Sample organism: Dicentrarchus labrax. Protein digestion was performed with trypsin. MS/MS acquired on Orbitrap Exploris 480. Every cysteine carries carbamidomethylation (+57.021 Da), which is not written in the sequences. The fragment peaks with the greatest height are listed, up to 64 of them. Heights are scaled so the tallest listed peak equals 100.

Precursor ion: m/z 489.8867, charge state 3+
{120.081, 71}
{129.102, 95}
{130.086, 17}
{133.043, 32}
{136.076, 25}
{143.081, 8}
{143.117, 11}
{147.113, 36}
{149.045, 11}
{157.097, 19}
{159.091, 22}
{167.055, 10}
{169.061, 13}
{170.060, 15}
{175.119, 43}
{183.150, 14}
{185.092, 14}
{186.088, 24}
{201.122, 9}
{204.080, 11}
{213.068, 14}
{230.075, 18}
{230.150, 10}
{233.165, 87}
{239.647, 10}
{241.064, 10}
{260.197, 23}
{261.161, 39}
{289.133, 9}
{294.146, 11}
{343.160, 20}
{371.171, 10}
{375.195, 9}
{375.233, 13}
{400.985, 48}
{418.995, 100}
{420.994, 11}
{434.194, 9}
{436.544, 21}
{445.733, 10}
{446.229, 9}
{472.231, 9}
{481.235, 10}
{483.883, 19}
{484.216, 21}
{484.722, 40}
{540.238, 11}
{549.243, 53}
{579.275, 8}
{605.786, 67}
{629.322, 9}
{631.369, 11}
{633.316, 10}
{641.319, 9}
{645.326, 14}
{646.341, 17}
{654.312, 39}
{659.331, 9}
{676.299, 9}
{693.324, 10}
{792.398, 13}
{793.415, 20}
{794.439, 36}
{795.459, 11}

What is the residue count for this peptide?
Peptide length = 12 residues.

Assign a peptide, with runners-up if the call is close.
CPLETGCGDRFR [confident]

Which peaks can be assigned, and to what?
{"120.081": "F immonium", "605.786": "y10²⁺", "549.243": "y9²⁺", "175.119": "y1", "484.722": "y8²⁺", "654.312": "y11²⁺", "133.043": "a1", "484.216": "precursor-NH3³⁺", "436.544": "y11³⁺", "483.883": "precursor-H2O³⁺", "540.238": "y9-H2O²⁺", "239.647": "y3²⁺", "633.316": "y5-NH3", "371.171": "b3", "434.194": "y7²⁺"}